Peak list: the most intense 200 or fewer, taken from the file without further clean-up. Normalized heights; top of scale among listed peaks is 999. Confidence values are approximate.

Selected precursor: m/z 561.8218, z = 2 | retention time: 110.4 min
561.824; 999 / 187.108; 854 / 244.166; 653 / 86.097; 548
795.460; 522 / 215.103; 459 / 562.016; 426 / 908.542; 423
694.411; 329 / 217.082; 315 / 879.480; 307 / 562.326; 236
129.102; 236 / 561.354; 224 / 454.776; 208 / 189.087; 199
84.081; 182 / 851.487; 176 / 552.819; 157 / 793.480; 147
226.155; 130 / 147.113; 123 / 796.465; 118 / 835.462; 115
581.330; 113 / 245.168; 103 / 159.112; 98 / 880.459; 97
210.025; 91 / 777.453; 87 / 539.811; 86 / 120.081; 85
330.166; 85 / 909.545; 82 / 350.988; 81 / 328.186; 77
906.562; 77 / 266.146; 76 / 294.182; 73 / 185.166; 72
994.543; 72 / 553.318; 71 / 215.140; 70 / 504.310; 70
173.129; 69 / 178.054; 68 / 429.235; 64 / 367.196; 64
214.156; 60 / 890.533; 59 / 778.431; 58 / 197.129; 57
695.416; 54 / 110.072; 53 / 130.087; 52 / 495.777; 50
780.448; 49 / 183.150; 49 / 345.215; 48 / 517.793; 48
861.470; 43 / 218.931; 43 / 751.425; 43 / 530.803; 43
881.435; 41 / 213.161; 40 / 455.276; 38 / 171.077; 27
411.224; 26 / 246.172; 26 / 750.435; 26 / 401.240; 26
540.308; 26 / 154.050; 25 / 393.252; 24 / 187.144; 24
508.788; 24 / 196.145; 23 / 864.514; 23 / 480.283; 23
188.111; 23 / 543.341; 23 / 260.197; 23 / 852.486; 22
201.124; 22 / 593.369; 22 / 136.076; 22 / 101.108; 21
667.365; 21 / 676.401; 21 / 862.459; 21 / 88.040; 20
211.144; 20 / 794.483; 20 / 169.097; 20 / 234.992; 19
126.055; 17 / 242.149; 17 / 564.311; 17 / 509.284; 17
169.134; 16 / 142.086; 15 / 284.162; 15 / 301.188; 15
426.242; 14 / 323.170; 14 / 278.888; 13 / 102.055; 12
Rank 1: SEIVTSLVFK (near certain, 99%)
PTMs: none
Elemental formula: C52H87N11O16
Error: -3.7 ppm
Share of listed intensity explained: 36%
Neutral mass: 1121.629 Da
Order not shown by the fragments: S1-E2, S6-L7
Peak identities: 84.081 (K-NH3 immonium), 86.097 (L/I immonium), 101.108 (K immonium), 102.055 (E immonium), 120.081 (F immonium), 129.102 (y1-H2O), 130.087 (y1-NH3), 147.113 (y1), 189.087 (a2), 217.082 (b2), 294.182 (y2), 330.166 (b3), 393.252 (y3), 401.240 (a4), 411.224 (b4-H2O), 429.235 (b4), 552.819 (parent-H2O²⁺), 553.318 (parent-H2O²⁺ 13C), 561.824 (parent²⁺), 562.326 (parent²⁺ 13C), 593.369 (y5), 676.401 (y6-H2O), 694.411 (y6), 695.416 (y6 13C), 793.480 (y7), 794.483 (y7 13C), 906.562 (y8)

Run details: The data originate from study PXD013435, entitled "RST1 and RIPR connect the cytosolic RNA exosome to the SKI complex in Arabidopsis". In terms of species, the sample is from Arabidopsis thaliana. Peptides were generated by digestion with trypsin. Measurements were performed with Q Exactive as the instrument.